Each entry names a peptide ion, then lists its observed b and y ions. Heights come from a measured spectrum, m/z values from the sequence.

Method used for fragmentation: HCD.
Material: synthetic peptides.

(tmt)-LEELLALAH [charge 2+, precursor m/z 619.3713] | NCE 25
• 156.077  100.0 (y1)
• 227.114  44.0 (y2)
• 340.198  10.0 (y3)
• 343.254  2.0 (b1)
• 411.235  6.0 (y4)
• 472.297  2.0 (b2)
• 524.319  1.0 (y5)
• 601.339  4.0 (b3)
• 637.403  1.0 (y6)
• 714.424  6.0 (b4)
• 827.508  10.0 (b5)
• 898.545  27.0 (b6)
• 1011.629  25.0 (b7)
• 1082.666  43.0 (b8)

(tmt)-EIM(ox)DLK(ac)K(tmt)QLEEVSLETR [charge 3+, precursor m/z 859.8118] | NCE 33
• 175.119  25.0 (y1)
• 276.167  100.0 (y2)
• 359.213  29.0 (b1)
• 405.209  5.0 (y3)
• 472.297  12.0 (b2)
• 518.293  5.0 (y4)
• 605.325  10.0 (y5)
• 687.907  22.0 (b7++)
• 704.394  21.0 (y6)
• 734.359  30.0 (b4)
• 751.936  21.0 (b8++)
• 780.943  18.0 (y11++)
• 808.478  21.0 (b9++)
• 833.436  29.0 (y7)
• 865.996  16.0 (y12++)
• 873.000  14.0 (b10++)
• 922.538  92.0 (y13++)
• 937.521  19.0 (b11++)
• 962.479  17.0 (y8)
• 980.052  10.0 (y14++)
• 987.055  14.0 (b12++)
• 1030.571  10.0 (b13++)
• 1053.569  7.0 (y15++)
• 1075.563  17.0 (y9)
• 1087.113  5.0 (b14++)
• 1151.634  20.0 (b15++)
• 1202.158  7.0 (b16++)
• 1203.622  16.0 (y10)

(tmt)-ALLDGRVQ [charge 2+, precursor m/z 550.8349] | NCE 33
• 147.076  13.0 (y1)
• 246.145  8.0 (y2)
• 301.207  15.0 (b1)
• 414.291  11.0 (b2)
• 428.266  38.0 (b6++)
• 459.267  100.0 (y4)
• 477.800  13.0 (b7++)
• 527.375  10.0 (b3)
• 574.294  8.0 (y5)
• 642.402  75.0 (b4)
• 687.378  9.0 (y6)
• 800.462  16.0 (y7)

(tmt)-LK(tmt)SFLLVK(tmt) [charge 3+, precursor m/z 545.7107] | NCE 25
• 467.810  66.7 (b4++)
• 475.344  33.3 (y2)
• 524.352  100.0 (b5++)
• 580.894  66.7 (b6++)
• 588.428  33.3 (y3)

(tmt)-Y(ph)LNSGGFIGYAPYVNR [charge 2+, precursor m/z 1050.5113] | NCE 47
• 175.119  68.0 (y1)
• 289.162  22.0 (y2)
• 388.230  9.0 (y3)
• 473.200  100.0 (b1)
• 586.284  22.0 (b2)
• 648.346  27.0 (y5)
• 700.327  26.0 (b3)
• 719.383  12.0 (y6)
• 787.359  6.0 (b4)
• 844.380  11.0 (b5)
• 901.402  32.0 (b6)
• 939.468  9.0 (y8)
• 1048.470  18.0 (b7)
• 1052.552  5.0 (y9)
• 1218.576  5.0 (b9)

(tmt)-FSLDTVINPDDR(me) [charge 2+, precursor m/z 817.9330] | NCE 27
• 189.135  51.0 (y1)
• 304.162  100.0 (y2)
• 377.239  17.0 (b1)
• 464.271  7.0 (b2)
• 516.241  8.0 (y4)
• 577.355  8.0 (b3)
• 630.284  8.0 (y5)
• 692.382  38.0 (b4)
• 743.368  7.0 (y6)
• 793.429  8.0 (b5)
• 842.437  3.0 (y7)
• 892.498  18.0 (b6)
• 943.484  31.0 (y8)
• 1005.582  13.0 (b7)
• 1058.511  8.0 (y9)
• 1119.625  15.0 (b8)
• 1171.595  2.0 (y10)
• 1258.627  10.0 (y11)
• 1331.704  28.0 (b10)
• 1446.731  13.0 (b11)

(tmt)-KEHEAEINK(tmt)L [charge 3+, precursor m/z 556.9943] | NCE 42
• 312.687  95.0 (b3++)
• 377.208  62.0 (b4++)
• 412.727  30.0 (b5++)
• 477.248  16.0 (b6++)
• 487.308  100.0 (b2)
• 489.360  16.0 (y2)
• 603.403  43.0 (y3)
• 624.367  9.0 (b3)
• 716.487  19.0 (y4)
• 845.529  14.0 (y5)
• 916.567  18.0 (y6)
• 1045.609  6.0 (y7)

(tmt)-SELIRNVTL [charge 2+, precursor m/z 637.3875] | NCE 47
• 132.102  7.0 (y1)
• 233.150  13.0 (y2)
• 317.202  17.0 (b1)
• 414.761  20.0 (b5++)
• 446.245  84.0 (b2)
• 471.782  9.0 (b6++)
• 521.316  2.0 (b7++)
• 559.329  100.0 (b3)
• 602.362  6.0 (y5)
• 672.413  27.0 (b4)
• 715.446  7.0 (y6)
• 828.514  7.0 (b5)
• 942.557  2.0 (b6)
• 957.573  2.0 (y8)

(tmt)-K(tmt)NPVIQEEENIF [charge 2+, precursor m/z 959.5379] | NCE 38
• 166.086  7.8 (y1)
• 279.170  5.9 (y2)
• 569.871  100.0 (b6++)
• 587.428  39.2 (b1)
• 634.392  84.3 (b7++)
• 698.914  74.5 (b8++)
• 701.471  53.0 (b2)
• 763.435  51.0 (b9++)
• 820.456  33.4 (b10++)
• 897.592  35.3 (b4)
• 1010.676  25.5 (b5)
• 1138.735  9.8 (b6)
• 1267.777  5.9 (b7)
• 1396.820  2.0 (b8)

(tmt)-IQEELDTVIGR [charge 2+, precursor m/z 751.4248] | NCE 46
• 175.119  89.0 (y1)
• 232.140  35.0 (y2)
• 343.254  62.0 (b1)
• 345.224  20.0 (y3)
• 444.293  15.0 (y4)
• 471.313  49.0 (b2)
• 545.341  100.0 (y5)
• 600.355  51.0 (b3)
• 660.367  9.0 (y6)
• 729.398  76.0 (b4)
• 773.452  11.0 (y7)
• 842.482  14.0 (b5)
• 902.494  7.0 (y8)
• 957.509  73.0 (b6)
• 1031.537  7.0 (y9)
• 1058.557  12.0 (b7)
• 1159.595  4.0 (y10)

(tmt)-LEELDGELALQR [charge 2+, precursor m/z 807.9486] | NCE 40
• 175.119  57.0 (y1)
• 303.178  10.0 (y2)
• 343.254  54.0 (b1)
• 416.262  7.0 (y3)
• 472.297  29.0 (b2)
• 487.299  11.0 (y4)
• 600.383  27.0 (y5)
• 601.339  35.0 (b3)
• 714.424  15.0 (b4)
• 729.425  2.0 (y6)
• 786.447  100.0 (y7)
• 829.450  44.0 (b5)
• 886.472  22.0 (b6)
• 1014.558  15.0 (y9)
• 1015.515  72.0 (b7)
• 1128.599  20.0 (b8)
• 1143.600  12.0 (y10)
• 1199.636  14.0 (b9)
• 1272.643  14.0 (y11)
• 1440.778  8.0 (b11)